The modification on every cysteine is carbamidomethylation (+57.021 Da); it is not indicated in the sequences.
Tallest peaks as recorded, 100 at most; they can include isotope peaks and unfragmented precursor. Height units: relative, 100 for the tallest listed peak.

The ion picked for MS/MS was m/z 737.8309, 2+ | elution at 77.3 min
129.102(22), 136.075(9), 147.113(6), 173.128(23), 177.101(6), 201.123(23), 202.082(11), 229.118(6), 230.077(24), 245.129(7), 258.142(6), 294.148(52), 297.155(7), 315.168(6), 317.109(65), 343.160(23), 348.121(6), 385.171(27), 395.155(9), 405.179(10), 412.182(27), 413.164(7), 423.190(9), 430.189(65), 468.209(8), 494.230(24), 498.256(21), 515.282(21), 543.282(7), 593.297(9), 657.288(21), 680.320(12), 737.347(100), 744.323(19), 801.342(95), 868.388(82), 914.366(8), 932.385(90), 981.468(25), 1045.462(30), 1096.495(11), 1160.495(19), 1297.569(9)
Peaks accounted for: 147.113 y1 | 294.148 y2 | 423.190 y3 | 494.230 y4 | 657.288 y5 | 744.323 y6 | 801.342 y7 | 932.385 y8 | 1045.462 y9 | 1160.495 y10 | 201.123 b2 | 315.168 b3 | 430.189 b4 | 543.282 b5 | 129.102 y1-18 | 405.179 y3-18 | 737.347 y7-64 | 868.388 y8-64 | 914.366 y8-18 | 981.468 y9-64 | 1096.495 y10-64 | 1297.569 y12-64 | 297.155 b3-18 | 412.182 b4-18 | 413.164 b4-17 | 173.128 a2 | 515.282 a5 | 202.082 int(SN) | 229.118 int(DL) | 230.077 int(ND) | 317.109 int(SND) | 343.160 int(NDL) | 348.121 int(AEM[Oxidation]) | 136.075 immonium Y
Peptide: LSNDLMGSYAEM[Oxidation]K
Confidence in the match: 0.99
PTMs: oxidation on M12 | Molecular formula: C61H99N15O23S2 | Precursor mass error: -0.5 ppm | Explained intensity: 90% | Backbone bonds with an ion: 11 of 12 | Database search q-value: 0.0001 | Observed mass: 1473.647 Da | Residues whose order the peaks leave open: L1-S2

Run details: Proteins were cut into peptides with trypsin. Spectra from Q Exactive Plus.